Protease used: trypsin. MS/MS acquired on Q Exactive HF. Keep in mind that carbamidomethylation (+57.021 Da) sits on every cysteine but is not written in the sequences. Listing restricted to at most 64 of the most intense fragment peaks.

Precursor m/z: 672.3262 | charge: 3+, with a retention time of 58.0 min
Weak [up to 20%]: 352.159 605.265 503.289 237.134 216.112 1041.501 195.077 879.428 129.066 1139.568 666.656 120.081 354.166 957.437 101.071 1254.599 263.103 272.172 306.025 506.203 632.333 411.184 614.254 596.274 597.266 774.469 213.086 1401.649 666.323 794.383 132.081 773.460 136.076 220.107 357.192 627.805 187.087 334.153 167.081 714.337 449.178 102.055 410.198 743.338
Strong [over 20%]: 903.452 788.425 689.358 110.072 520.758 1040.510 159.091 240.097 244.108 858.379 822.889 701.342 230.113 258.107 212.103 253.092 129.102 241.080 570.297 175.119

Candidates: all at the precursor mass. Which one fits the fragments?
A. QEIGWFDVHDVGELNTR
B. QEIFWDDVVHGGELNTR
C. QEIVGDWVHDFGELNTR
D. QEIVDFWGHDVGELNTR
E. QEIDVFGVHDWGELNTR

It is A, QEIGWFDVHDVGELNTR.

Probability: 0.99
Identified fragments: 101.071 a1 | 102.055 Imm-E | 110.072 Imm-H | 120.081 Imm-F | 159.091 Imm-W | 175.119 y1 | 216.112 internal GW-28 | 230.113 a2 | 237.134 internal VH | 240.097 b2-18 | 241.080 b2-17 | 244.108 internal GW | 253.092 internal HD | 258.107 b2 | 263.103 internal FD | 334.153 internal WF | 352.159 internal DVH | 354.166 b3-17 | 357.192 internal IGW | 410.198 b4-18 | 411.184 b4-17 | 449.178 internal WFD | 503.289 y4 | 506.203 internal GWFD | 520.758 y9^2 | 570.297 y10^2 | 596.274 b5-18 | 597.266 b5-17 | 605.265 b10-18^2 | 627.805 y11^2 | 632.333 y5 | 666.323 p-18^3 | 666.656 p-17^3 | 689.358 y6 | 701.342 y12^2 | 743.338 b6-18 | 788.425 y7 | 794.383 y13^2 | 822.889 y14^2 | 858.379 b7-18 | 879.428 y15^2 | 903.452 y8 | 957.437 b8-18 | 1040.510 y9 | 1139.568 y10 | 1254.599 y11 | 1401.649 y12